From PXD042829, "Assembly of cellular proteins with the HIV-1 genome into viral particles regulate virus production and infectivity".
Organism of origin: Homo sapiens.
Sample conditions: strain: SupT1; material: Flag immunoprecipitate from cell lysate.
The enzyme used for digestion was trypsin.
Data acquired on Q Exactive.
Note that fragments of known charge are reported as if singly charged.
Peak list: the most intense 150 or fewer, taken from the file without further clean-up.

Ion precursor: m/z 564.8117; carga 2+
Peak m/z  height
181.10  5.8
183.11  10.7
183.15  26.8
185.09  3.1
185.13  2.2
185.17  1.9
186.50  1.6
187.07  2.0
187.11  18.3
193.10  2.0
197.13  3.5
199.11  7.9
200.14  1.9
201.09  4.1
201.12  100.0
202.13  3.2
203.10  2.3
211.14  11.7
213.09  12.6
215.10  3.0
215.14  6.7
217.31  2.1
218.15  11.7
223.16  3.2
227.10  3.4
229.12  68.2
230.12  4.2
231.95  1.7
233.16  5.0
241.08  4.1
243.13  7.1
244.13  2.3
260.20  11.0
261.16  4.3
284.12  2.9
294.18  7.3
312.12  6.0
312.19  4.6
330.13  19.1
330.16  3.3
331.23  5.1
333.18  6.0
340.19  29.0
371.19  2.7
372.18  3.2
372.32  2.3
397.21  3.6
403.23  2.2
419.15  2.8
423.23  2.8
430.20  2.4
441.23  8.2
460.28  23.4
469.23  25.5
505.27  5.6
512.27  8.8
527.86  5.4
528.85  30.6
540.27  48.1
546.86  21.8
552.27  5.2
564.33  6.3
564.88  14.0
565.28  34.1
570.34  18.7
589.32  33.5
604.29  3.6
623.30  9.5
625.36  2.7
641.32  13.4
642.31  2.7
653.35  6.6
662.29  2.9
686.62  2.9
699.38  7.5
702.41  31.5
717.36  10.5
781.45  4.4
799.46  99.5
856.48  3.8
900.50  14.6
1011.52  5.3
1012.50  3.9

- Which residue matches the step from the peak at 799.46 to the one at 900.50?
  Gap of 101.04 observed, consistent with residue mass 101.05 for threonine (T).

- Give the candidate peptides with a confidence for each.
  VETPLEEAIK, 0.99

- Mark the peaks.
  m/z 181.10: int TP-H2O
m/z 183.15: int PL-CO
m/z 185.13: int AI
m/z 199.11: int TP
m/z 201.09: int EA
m/z 201.12: a_2
m/z 202.13: a_2 13C
m/z 211.14: int PL
m/z 215.14: int LE-CO
m/z 229.12: b_2
m/z 230.12: b_2 13C
m/z 243.13: int LE
m/z 260.20: y_2
m/z 294.18: int TPL-H2O
m/z 312.12: int EEA-H2O
m/z 312.19: int TPL
m/z 330.13: int EEA
m/z 330.16: b_3
m/z 331.23: y_3
m/z 340.19: int PLE
m/z 372.18: int LEE
m/z 441.23: int ETPL
m/z 460.28: y_4
m/z 469.23: int PLEE
m/z 540.27: int PLEEA
m/z 589.32: y_5
m/z 653.35: int PLEEAI
m/z 702.41: y_6
m/z 781.45: y_7-H2O
m/z 799.46: y_7
m/z 900.50: y_8
m/z 1011.52: y_9-H2O

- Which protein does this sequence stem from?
  N-alpha-acetyltransferase 15, NatA auxiliary subunit (NAA15, Q9BXJ9), residues 650 to 659.

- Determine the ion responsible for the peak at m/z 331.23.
  It is y_3 at m/z 331.23: the last 3 residues (AIK), charge 1+.

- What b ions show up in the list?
  b2 and b3.

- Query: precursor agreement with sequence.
  By calculation the m/z is 564.8110, which means an error of +1.3 ppm.